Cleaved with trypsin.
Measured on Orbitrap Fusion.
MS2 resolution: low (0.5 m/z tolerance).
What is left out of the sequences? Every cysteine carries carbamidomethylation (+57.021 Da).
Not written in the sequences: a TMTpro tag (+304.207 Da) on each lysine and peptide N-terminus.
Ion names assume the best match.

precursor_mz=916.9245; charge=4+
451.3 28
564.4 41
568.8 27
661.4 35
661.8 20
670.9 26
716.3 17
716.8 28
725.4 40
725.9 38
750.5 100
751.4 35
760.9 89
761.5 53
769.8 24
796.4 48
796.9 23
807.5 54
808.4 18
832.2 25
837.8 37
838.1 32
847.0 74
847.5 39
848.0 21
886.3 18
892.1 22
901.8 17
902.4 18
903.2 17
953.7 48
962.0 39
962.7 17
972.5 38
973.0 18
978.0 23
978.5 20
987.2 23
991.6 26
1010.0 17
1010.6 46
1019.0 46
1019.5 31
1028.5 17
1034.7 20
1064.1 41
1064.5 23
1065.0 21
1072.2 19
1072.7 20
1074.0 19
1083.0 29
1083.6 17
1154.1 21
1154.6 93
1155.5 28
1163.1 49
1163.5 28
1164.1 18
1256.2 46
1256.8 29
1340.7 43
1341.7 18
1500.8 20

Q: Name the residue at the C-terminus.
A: Lysine, i.e. K.

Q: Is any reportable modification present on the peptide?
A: No.

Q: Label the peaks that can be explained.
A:
m/z 451.3: y1+
m/z 661.4: y8++
m/z 725.4: y9++
m/z 760.9: y10++
m/z 796.4: y11++
m/z 847.0: y12++
m/z 962.0: y14++
m/z 1019.0: y15++
m/z 1083.0: y16++
m/z 1163.1: y17++
m/z 1256.2: y18++
m/z 837.8: y18+++
m/z 972.5: y22+++
m/z 1034.7: y23+++
m/z 564.4: b2+
m/z 750.5: b3+
m/z 807.5: b4+
m/z 991.6: b6+
m/z 1154.6: b7+
m/z 1340.7: b8+
m/z 670.9: b8++
m/z 1500.8: b9+
m/z 987.2: b13++
m/z 902.4: y13-H2O++
m/z 1010.0: y15-H2O++
m/z 1074.0: y16-H2O++
m/z 1154.1: y17-H2O++
m/z 978.0: b13-H2O++
m/z 1064.1: b15-H2O++
m/z 1028.5: b14-H2O++ or y23-H2O+++
m/z 751.4: b3+ isotope
m/z 808.4: b4+ isotope
m/z 1155.5: b7+ isotope
m/z 1341.7: b8+ isotope

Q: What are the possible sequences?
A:
* CVWGPSYWCQNTETAAQCNAVEHCK: near certain, 99%

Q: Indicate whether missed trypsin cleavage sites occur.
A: There are none.

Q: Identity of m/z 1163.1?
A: m/z 1163.1 is identified as y17++, representing the last 17 residues (CQNTETAAQCNAVEHCK), charge 2+.